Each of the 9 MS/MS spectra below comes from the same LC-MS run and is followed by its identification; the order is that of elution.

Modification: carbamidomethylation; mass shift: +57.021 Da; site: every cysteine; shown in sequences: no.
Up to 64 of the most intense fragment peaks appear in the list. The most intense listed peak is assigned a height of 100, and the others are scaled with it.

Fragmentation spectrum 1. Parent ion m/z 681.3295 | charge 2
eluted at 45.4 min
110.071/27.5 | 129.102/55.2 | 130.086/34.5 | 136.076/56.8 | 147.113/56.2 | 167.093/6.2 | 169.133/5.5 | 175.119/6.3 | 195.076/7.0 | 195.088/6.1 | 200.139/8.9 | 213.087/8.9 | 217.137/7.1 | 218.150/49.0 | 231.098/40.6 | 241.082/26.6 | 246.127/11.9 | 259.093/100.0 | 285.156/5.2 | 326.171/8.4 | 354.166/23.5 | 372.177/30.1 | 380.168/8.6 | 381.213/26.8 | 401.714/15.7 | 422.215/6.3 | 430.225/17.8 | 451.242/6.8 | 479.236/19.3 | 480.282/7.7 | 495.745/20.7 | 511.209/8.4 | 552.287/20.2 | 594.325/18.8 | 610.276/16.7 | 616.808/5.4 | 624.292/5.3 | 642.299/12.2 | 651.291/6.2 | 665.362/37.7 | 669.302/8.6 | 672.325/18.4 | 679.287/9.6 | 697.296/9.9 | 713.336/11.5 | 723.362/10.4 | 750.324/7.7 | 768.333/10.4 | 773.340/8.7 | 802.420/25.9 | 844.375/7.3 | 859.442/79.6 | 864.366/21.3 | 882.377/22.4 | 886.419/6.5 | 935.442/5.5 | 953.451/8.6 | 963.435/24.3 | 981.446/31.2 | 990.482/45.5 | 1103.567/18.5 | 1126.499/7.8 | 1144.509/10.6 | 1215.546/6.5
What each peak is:
m/z 147.113: y_1
m/z 218.150: y_2
m/z 381.213: y_3
m/z 480.282: y_4
m/z 594.325: y_5
m/z 665.362: y_6
m/z 802.420: y_7
m/z 401.714: y_7++
m/z 859.442: y_8
m/z 430.225: y_8++
m/z 990.482: y_9
m/z 495.745: y_9++
m/z 1103.567: y_10
m/z 552.287: y_10++
m/z 616.808: y_11++
m/z 259.093: b_2
m/z 372.177: b_3
m/z 697.296: b_6
m/z 768.333: b_7
m/z 882.377: b_8
m/z 981.446: b_9
m/z 1144.509: b_10
m/z 1215.546: b_11
m/z 129.102: y_1-H2O
m/z 130.086: y_1-NH3
m/z 200.139: y_2-H2O
m/z 241.082: b_2-H2O
m/z 354.166: b_3-H2O
m/z 679.287: b_6-H2O
m/z 750.324: b_7-H2O
m/z 864.366: b_8-H2O
m/z 963.435: b_9-H2O
m/z 1126.499: b_10-H2O
m/z 231.098: a_2
m/z 669.302: a_6
m/z 953.451: a_9
m/z 672.325: precursor-H2O++
m/z 167.093: internal-GH-CO
m/z 195.088: internal-GH
m/z 285.156: internal-ANV
m/z 380.168: internal-GHAN
m/z 422.215: internal-HANV
m/z 110.071: immonium H
m/z 136.076: immonium Y
Putative peptide: EELMGHANVYAK - 99%

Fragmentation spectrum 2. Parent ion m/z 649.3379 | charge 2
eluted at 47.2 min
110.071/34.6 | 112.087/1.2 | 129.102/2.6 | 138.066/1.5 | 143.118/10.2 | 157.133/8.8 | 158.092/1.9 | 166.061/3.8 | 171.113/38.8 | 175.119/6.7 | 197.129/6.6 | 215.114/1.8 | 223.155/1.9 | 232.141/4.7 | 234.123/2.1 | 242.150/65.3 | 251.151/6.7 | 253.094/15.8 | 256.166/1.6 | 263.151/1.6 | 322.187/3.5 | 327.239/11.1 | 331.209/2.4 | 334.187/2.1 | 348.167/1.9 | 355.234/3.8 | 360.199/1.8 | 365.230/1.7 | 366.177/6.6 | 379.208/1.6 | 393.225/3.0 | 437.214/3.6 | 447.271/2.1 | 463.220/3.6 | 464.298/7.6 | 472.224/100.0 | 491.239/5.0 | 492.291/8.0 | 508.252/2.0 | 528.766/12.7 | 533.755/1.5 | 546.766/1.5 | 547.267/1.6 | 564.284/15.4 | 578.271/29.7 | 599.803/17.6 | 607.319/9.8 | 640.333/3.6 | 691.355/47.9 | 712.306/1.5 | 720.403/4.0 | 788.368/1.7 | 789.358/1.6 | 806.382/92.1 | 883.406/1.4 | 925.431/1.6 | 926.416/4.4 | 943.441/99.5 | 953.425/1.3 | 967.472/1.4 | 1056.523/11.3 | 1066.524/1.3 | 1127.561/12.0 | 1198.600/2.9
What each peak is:
m/z 175.119: y_1
m/z 232.141: y_2
m/z 331.209: y_3
m/z 491.239: y_4
m/z 578.271: y_5
m/z 691.355: y_6
m/z 806.382: y_7
m/z 943.441: y_8
m/z 472.224: y_8++
m/z 1056.523: y_9
m/z 528.766: y_9++
m/z 1127.561: y_10
m/z 564.284: y_10++
m/z 1198.600: y_11
m/z 599.803: y_11++
m/z 171.113: b_2
m/z 242.150: b_3
m/z 355.234: b_4
m/z 492.291: b_5
m/z 607.319: b_6
m/z 720.403: b_7
m/z 967.472: b_9
m/z 1066.524: b_10
m/z 158.092: y_1-NH3
m/z 215.114: y_2-NH3
m/z 788.368: y_7-H2O
m/z 789.358: y_7-NH3
m/z 925.431: y_8-H2O
m/z 926.416: y_8-NH3
m/z 463.220: y_8-H2O++
m/z 143.118: a_2
m/z 327.239: a_4
m/z 464.298: a_5
m/z 640.333: precursor-H2O++
m/z 223.155: internal-IH-CO
m/z 251.151: internal-IH
m/z 253.094: internal-HD
m/z 256.166: internal-AAI
m/z 322.187: internal-AIH
m/z 366.177: internal-IHD
m/z 393.225: internal-AAIH
m/z 437.214: internal-AIHD
m/z 110.071: immonium H
m/z 112.087: immonium R-NH3
Putative peptide: VAAIHDISCVGR - 99%

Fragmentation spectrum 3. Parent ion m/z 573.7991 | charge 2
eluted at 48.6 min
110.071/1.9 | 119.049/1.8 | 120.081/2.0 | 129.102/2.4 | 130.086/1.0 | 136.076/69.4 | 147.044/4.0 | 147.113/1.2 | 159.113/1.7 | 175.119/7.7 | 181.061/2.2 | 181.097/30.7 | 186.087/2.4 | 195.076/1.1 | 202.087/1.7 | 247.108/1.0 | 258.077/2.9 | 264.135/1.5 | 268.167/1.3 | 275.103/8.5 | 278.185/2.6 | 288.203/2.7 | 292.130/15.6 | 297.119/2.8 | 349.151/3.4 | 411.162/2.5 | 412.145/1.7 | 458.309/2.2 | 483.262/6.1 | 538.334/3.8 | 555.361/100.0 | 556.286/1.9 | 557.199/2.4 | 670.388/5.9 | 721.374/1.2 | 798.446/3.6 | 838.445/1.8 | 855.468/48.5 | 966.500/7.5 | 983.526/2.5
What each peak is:
m/z 175.119: y_1
m/z 288.203: y_2
m/z 458.309: y_4
m/z 555.361: y_5
m/z 278.185: y_5++
m/z 670.388: y_6
m/z 798.446: y_7
m/z 855.468: y_8
m/z 983.526: y_9
m/z 292.130: b_2
m/z 349.151: b_3
m/z 538.334: y_5-NH3
m/z 838.445: y_8-NH3
m/z 966.500: y_9-NH3
m/z 483.262: y_9-H2O++
m/z 275.103: b_2-NH3
m/z 264.135: a_2
m/z 186.087: internal-QG
m/z 268.167: internal-PGL
m/z 136.076: immonium Y
Putative peptide: YQGQDPGLLR - 99%

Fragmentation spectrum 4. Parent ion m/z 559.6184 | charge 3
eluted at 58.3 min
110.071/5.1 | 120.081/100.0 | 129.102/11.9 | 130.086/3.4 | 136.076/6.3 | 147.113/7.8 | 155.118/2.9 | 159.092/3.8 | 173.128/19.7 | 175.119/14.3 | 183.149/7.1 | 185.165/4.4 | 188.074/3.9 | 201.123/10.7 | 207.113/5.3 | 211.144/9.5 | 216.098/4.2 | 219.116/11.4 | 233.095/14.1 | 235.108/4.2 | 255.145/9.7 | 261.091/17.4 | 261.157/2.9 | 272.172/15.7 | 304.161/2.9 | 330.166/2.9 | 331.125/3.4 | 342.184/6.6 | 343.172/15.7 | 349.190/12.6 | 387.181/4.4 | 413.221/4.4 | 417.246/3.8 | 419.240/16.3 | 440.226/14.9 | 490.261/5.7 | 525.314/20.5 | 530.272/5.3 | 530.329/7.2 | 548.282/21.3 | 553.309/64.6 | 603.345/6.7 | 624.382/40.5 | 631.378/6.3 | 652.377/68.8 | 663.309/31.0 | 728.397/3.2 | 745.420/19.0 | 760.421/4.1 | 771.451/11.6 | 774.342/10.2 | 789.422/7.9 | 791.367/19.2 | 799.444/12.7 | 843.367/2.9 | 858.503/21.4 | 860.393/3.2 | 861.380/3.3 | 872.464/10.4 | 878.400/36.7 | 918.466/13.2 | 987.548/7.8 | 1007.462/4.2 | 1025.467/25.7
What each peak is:
m/z 175.119: y_1
m/z 272.172: y_2
m/z 419.240: y_3
m/z 548.282: y_4
m/z 663.309: y_5
m/z 791.367: y_6
m/z 878.400: y_7
m/z 1025.467: y_8
m/z 343.172: b_3
m/z 440.226: b_4
m/z 553.309: b_5
m/z 652.377: b_6
m/z 799.444: b_7
m/z 255.145: y_2-NH3
m/z 530.272: y_4-H2O
m/z 774.342: y_6-NH3
m/z 387.181: y_6-H2O++
m/z 860.393: y_7-H2O
m/z 861.380: y_7-NH3
m/z 1007.462: y_8-H2O
m/z 525.314: a_5
m/z 624.382: a_6
m/z 771.451: a_7
m/z 183.149: internal-PL-CO
m/z 207.113: internal-FS-CO
m/z 211.144: internal-PL
m/z 216.098: internal-SQ
m/z 235.108: internal-FS
m/z 331.125: internal-SQD
m/z 120.081: immonium F
Putative peptide: RGEPLVFSQDEFPR - 99%

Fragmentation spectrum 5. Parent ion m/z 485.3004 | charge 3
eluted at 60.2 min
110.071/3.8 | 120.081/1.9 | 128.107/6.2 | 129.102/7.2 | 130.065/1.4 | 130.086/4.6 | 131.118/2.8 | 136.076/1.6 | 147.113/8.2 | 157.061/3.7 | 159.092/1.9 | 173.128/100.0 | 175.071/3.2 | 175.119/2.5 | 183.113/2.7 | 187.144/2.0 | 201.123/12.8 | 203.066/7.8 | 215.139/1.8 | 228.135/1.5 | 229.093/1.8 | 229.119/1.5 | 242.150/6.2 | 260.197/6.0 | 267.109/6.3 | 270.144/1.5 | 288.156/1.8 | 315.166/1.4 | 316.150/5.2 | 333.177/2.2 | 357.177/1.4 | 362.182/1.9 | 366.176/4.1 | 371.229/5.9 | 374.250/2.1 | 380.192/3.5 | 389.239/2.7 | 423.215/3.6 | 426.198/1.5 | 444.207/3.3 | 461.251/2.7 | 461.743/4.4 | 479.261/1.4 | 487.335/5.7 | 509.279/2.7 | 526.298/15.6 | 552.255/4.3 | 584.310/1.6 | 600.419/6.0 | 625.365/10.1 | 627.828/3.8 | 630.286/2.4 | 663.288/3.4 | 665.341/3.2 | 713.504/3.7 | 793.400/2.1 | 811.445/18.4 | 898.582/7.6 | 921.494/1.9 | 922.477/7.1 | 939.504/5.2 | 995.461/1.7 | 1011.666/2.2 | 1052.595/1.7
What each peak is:
m/z 175.119: y_1
m/z 374.250: y_3
m/z 487.335: y_4
m/z 600.419: y_5
m/z 713.504: y_6
m/z 898.582: y_8
m/z 1011.666: y_9
m/z 228.135: b_2
m/z 426.198: b_4-NH3
Putative peptide: INNTLGQILLAKR - 90%
Another precursor seems to contribute: SISDLQWVHEIK (3+, m/z 485.59): y_1 147.113, b_2 201.123, y_2 260.197, b_3 288.156, y_3 389.239, y_4 526.298, y_5 625.365, y_6 811.445, y_7 939.504

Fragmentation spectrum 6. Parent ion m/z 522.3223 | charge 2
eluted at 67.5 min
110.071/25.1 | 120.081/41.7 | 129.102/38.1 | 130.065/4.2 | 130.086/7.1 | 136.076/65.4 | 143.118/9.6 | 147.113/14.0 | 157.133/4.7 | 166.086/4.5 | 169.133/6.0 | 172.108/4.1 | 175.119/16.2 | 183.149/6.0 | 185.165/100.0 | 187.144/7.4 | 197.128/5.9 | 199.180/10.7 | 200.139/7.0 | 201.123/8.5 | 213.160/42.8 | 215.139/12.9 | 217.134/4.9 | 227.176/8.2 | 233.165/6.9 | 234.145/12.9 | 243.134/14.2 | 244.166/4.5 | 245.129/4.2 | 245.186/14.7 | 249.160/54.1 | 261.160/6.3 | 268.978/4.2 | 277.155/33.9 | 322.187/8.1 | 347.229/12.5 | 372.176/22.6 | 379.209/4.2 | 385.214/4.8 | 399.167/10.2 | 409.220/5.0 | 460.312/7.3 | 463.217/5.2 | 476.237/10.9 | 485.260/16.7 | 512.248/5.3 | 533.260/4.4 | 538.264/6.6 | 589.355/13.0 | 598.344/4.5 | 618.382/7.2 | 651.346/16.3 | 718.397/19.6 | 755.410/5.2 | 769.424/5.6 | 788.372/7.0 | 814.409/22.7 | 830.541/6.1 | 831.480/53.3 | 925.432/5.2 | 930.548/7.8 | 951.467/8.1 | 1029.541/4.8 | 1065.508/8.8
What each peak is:
m/z 147.113: y_1
m/z 234.145: y_2
m/z 347.229: y_3
m/z 460.312: y_4
m/z 589.355: y_5
m/z 718.397: y_6
m/z 831.480: y_7
m/z 930.548: y_8
m/z 213.160: b_2
m/z 129.102: y_1-H2O
m/z 130.086: y_1-NH3
m/z 185.165: a_2
m/z 372.176: internal-LEE
m/z 485.260: internal-LEEL
Putative peptide: LVLEELLSK - 99%
Another precursor seems to contribute: LYLLNHYLESFR (3+, m/z 523.28): y_1 175.119, b_2 277.155, y_2 322.187, y_3 409.220, y_4 538.264, y_5 651.346, y_6 814.409, y_7 951.467, y_8 1065.508

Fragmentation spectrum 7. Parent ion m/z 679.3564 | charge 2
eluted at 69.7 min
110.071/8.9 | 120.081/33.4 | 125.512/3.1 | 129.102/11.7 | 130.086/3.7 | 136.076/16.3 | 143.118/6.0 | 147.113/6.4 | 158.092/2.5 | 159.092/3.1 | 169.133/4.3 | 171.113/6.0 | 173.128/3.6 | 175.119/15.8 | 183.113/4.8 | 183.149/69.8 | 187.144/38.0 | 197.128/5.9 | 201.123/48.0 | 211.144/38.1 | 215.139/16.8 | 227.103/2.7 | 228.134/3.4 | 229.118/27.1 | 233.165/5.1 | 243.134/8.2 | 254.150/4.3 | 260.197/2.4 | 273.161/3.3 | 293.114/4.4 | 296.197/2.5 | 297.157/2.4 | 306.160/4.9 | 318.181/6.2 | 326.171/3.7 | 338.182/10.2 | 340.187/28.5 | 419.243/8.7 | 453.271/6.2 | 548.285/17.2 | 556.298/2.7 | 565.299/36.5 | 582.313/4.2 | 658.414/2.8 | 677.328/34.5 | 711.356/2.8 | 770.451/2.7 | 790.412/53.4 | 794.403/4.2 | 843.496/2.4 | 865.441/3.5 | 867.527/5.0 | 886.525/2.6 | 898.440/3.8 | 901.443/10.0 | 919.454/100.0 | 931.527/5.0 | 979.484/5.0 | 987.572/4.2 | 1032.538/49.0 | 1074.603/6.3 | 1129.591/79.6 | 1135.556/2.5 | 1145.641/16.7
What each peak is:
m/z 175.119: y_1
m/z 306.160: y_2
m/z 419.243: y_3
m/z 548.285: y_4
m/z 677.328: y_5
m/z 790.412: y_6
m/z 919.454: y_7
m/z 1032.538: y_8
m/z 1129.591: y_9
m/z 565.299: y_9++
m/z 229.118: b_2
m/z 326.171: b_3
m/z 158.092: y_1-NH3
m/z 901.443: y_7-H2O
m/z 556.298: y_9-H2O++
m/z 201.123: a_2
m/z 183.149: internal-PL-CO
m/z 211.144: internal-PL
m/z 215.139: internal-LE-CO
m/z 227.103: internal-EP
m/z 243.134: internal-LE
m/z 340.187: internal-EPL
m/z 453.271: internal-PLEL
m/z 582.313: internal-PLELE
m/z 711.356: internal-PLELEE
Putative peptide: VEPLELEELMR - 99%

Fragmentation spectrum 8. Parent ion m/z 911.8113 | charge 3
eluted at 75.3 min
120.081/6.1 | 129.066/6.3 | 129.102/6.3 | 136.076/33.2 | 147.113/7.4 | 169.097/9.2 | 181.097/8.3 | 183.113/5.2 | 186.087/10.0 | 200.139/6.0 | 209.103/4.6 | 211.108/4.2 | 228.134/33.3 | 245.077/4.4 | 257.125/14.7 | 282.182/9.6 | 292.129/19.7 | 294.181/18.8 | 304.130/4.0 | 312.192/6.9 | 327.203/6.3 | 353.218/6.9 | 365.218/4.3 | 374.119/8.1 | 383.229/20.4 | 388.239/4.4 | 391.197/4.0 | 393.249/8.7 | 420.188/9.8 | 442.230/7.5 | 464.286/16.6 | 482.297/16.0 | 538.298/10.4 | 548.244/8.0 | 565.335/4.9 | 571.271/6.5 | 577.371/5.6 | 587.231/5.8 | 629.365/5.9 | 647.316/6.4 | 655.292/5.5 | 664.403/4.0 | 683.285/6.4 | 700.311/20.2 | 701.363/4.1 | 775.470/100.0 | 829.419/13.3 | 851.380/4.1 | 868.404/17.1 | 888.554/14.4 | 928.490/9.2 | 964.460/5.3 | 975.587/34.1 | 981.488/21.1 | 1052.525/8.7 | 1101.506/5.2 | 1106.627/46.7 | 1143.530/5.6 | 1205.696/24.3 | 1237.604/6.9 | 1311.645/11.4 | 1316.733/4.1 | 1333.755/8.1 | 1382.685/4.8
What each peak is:
m/z 147.113: y_1
m/z 294.181: y_2
m/z 393.249: y_3
m/z 464.286: y_4
m/z 577.371: y_5
m/z 775.470: y_7
m/z 388.239: y_7++
m/z 888.554: y_8
m/z 975.587: y_9
m/z 1106.627: y_10
m/z 1205.696: y_11
m/z 1333.755: y_12
m/z 228.134: b_2
m/z 327.203: b_3
m/z 442.230: b_4
m/z 571.271: b_5
m/z 700.311: b_6
m/z 868.404: b_8
m/z 981.488: b_9
m/z 1052.525: b_10
m/z 1237.604: b_12
m/z 129.102: y_1-H2O
m/z 1316.733: y_12-NH3
m/z 211.108: b_2-NH3
m/z 683.285: b_6-NH3
m/z 851.380: b_8-NH3
m/z 964.460: b_9-NH3
m/z 200.139: a_2
m/z 129.066: internal-AG
m/z 169.097: internal-PA
m/z 186.087: internal-GQ
m/z 245.077: internal-DE
m/z 257.125: internal-AGQ
m/z 282.182: internal-PAI
m/z 292.129: internal-QY
m/z 312.192: internal-IPT
m/z 353.218: internal-PAIA
m/z 374.119: internal-DEE
m/z 383.229: internal-PTLA
m/z 391.197: internal-YQV
m/z 420.188: internal-QYQ
m/z 482.297: internal-PTLAV
m/z 538.298: internal-PAIAGQ
m/z 629.365: internal-PTLAVF
m/z 120.081: immonium F
m/z 136.076: immonium Y
Putative peptide: LNVDEEPAIAGQYQVMSIPTLAVFK - 99%

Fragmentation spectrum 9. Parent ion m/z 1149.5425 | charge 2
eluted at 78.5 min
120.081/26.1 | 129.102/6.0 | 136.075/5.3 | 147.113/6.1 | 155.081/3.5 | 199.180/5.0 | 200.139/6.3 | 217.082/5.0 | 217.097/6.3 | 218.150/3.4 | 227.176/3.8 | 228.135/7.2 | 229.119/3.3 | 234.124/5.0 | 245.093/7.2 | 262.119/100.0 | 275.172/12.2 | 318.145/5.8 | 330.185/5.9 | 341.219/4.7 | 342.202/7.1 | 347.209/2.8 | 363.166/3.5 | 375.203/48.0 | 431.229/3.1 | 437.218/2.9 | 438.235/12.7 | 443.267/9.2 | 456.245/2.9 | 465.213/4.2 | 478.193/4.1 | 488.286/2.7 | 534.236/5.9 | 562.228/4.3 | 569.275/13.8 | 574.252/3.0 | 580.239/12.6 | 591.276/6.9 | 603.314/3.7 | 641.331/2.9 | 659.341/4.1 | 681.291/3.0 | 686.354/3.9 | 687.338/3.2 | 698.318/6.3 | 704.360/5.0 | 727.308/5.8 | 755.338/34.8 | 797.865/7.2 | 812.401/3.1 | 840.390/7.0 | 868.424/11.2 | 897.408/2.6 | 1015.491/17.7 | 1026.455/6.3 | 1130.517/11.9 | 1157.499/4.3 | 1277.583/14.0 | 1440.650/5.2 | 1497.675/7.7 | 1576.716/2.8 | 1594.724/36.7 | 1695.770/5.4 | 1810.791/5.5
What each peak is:
m/z 147.113: y_1
m/z 218.150: y_2
m/z 275.172: y_3
m/z 438.235: y_4
m/z 569.275: y_5
m/z 698.318: y_6
m/z 755.338: y_7
m/z 868.424: y_8
m/z 1015.491: y_9
m/z 1130.517: y_10
m/z 1277.583: y_11
m/z 1440.650: y_12
m/z 1497.675: y_13
m/z 1594.724: y_14
m/z 797.865: y_14++
m/z 1695.770: y_15
m/z 1810.791: y_16
m/z 262.119: b_2
m/z 375.203: b_3
m/z 488.286: b_4
m/z 603.314: b_5
m/z 704.360: b_6
m/z 129.102: y_1-H2O
m/z 200.139: y_2-H2O
m/z 681.291: y_6-NH3
m/z 1576.716: y_14-H2O
m/z 245.093: b_2-NH3
m/z 686.354: b_6-H2O
m/z 687.338: b_6-NH3
m/z 234.124: a_2
m/z 347.209: a_3
m/z 155.081: internal-PG
m/z 199.180: internal-LL-CO
m/z 217.082: internal-DT
m/z 227.176: internal-LL
m/z 228.135: internal-NL
m/z 229.119: internal-LD
m/z 318.145: internal-PGY
m/z 341.219: internal-NLL
m/z 342.202: internal-LLD
m/z 456.245: internal-NLLD
m/z 465.213: internal-PGYF
m/z 580.239: internal-PGYFD
m/z 727.308: internal-PGYFDF
m/z 120.081: immonium F
m/z 136.075: immonium Y
Putative peptide: FNLLDTPGYFDFIGEMYGAK - 99%

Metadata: Proteins were subjected to digestion with trypsin. Tandem mass spectra were obtained on Orbitrap Exploris 480 by means of HCD fragmentation.